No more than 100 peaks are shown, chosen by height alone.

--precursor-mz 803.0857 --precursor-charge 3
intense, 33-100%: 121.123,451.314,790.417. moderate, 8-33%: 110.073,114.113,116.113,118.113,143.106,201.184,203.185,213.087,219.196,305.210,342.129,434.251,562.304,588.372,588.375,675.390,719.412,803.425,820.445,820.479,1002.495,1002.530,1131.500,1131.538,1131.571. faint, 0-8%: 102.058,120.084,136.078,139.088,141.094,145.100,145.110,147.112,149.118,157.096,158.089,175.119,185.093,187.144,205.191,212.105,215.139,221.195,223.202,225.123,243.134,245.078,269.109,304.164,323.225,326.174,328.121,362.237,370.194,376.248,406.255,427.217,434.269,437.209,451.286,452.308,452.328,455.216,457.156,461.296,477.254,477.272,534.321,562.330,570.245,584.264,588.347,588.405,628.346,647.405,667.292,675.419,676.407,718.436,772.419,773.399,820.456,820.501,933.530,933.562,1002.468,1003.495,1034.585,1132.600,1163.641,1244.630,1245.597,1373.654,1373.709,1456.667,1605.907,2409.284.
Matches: {"[+304.2054]-EQLDPDELETITMHK[+304.2054]": "99%"}
Modifications: an iTRAQ 8-plex tag on the N-terminus and an iTRAQ 8-plex tag on K15; Theoretical neutral mass: 2406.2562 Da; Precursor error: -8.7 ppm; Matched intensity: 55%; Source protein: UDP-glucose glycoprotein glucosyltransferase 1 (UGGT1, A0ABI7YAP5); Taxon: Felis catus; Measured neutral mass: 2406.235 Da
Fragment assignments: imm H (110.073), reporter (114.113), reporter (116.113), reporter (118.113), reporter (121.123), intact tag (305.210), internal PDE (342.129), a1 (406.255), b1 (434.251), y1 (451.314), a2 (534.321), b2 (562.304), y2 (588.375), a3 (647.405), b3 (675.390), y3 (719.412), b4-H2O (772.419), b4-NH3 (773.399), b4 (790.417), y4 (820.456), y5 (933.530), b6 (1002.495), b6 isotope (1003.495), y6 (1034.585), b7 (1131.538), y7 (1163.641), b8 (1244.630), b9 (1373.654)

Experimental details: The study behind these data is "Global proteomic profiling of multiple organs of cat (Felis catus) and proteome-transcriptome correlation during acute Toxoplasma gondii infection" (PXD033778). The origin of the sample is Felis catus. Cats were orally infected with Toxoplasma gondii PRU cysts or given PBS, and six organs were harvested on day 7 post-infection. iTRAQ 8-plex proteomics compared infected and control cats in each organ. Sample conditions: time: 7 days post-infection. Proteolysis: trypsin. Spectrometer: TripleTOF 5600.